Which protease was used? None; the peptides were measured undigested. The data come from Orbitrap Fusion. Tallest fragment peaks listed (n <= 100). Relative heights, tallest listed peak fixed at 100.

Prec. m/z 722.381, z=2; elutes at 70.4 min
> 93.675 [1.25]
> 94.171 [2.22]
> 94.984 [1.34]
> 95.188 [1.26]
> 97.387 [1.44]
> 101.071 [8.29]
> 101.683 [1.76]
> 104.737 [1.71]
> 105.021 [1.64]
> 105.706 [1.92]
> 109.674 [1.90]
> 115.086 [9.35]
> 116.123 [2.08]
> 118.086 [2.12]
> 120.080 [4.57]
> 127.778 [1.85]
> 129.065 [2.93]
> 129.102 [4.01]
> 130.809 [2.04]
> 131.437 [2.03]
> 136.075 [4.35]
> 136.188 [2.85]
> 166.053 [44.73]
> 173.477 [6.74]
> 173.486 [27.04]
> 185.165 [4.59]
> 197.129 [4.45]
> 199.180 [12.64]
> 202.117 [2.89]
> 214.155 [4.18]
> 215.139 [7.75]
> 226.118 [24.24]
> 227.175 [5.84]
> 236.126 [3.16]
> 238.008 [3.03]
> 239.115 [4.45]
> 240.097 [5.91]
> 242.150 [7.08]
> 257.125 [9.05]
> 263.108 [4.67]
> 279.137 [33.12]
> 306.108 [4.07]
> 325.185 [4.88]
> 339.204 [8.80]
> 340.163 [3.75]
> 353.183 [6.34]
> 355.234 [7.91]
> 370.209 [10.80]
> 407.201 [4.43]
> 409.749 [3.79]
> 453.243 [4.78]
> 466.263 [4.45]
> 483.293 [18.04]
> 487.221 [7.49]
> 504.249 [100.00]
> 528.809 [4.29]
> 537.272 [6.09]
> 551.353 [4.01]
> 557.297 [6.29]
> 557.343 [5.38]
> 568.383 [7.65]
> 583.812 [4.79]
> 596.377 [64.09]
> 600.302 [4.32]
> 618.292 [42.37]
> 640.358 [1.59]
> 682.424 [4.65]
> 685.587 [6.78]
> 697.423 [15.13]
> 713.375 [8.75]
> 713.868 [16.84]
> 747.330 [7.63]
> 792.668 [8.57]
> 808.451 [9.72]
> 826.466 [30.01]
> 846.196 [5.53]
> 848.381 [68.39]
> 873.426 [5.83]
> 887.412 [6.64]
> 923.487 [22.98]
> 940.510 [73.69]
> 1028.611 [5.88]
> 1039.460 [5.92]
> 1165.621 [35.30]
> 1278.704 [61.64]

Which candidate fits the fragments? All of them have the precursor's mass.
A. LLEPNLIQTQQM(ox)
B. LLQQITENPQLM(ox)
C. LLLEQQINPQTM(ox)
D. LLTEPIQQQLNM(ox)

Selected: B, LLQQITENPQLM(ox).

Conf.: very strong, 99%
Assigned peaks:
  166.053 y1+
  279.137 y2+
  504.249 y4+
  618.292 y5+
  747.330 y6+
  848.381 y7+
  227.175 b2+
  355.234 b3+
  483.293 b4+
  596.377 b5+
  697.423 b6+
  826.466 b7+
  940.510 b8+
  1165.621 b10+
  1278.704 b11+
  215.139 y2-CH4SO+
  487.221 y4-NH3+
  466.263 b4-NH3+
  808.451 b7-H2O+
  923.487 b8-NH3+
  199.180 a2+
  568.383 a5+
  713.375 parent-H2O++
  713.868 parent-NH3++
  214.155 internal LQ-CO
  226.118 internal PQ
  242.150 internal LQ
  257.125 internal QQ
  339.204 internal PQL
  340.163 internal NPQ
  370.209 internal LQQ
  453.243 internal NPQL
  101.071 Imm-Q